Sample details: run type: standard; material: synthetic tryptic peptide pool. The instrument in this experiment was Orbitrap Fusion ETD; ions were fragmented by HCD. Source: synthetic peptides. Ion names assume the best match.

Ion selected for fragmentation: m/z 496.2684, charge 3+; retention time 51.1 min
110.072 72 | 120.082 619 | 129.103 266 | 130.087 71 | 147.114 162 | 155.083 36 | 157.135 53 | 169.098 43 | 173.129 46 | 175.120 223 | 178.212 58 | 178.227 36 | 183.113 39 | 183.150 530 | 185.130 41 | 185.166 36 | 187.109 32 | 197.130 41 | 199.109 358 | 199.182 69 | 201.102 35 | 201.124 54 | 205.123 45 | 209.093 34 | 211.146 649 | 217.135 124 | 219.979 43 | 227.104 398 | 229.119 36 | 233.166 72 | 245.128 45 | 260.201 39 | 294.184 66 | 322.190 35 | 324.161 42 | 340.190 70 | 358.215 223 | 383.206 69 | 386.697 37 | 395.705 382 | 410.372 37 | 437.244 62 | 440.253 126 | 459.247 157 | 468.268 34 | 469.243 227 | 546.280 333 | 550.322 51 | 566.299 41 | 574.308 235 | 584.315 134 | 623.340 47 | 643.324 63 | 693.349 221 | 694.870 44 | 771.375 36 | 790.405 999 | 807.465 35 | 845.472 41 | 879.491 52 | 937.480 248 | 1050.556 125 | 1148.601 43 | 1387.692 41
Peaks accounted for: Imm-H = 110.072, Imm-F = 120.082, y1 = 175.120, a2 = 183.150, PE-CO internal = 199.109, PE-H2O internal = 209.093, b2 = 211.146, FP-CO internal = 217.135, PE internal = 227.104, FP internal = 245.128, y2 = 322.190, PEP internal = 324.161, b3 = 340.190, PLF internal = 358.215, y9+++ = 383.206, y6-H2O++ = 386.697, y6++ = 395.705, b4 = 437.244, y3 = 459.247, y7++ = 469.243, y4 = 546.280, b5 = 550.322, y9++ = 574.308, PEPLF internal = 584.315, y5 = 693.349, y6 = 790.405, y7 = 937.480, y8 = 1050.556
Candidate: LPEPLFPFSHFR
Probability correct: 99%
Molecular formula: C74H103N17O16; Monoisotopic mass: 1485.7769 Da; Stretches of unproven order: L1-P2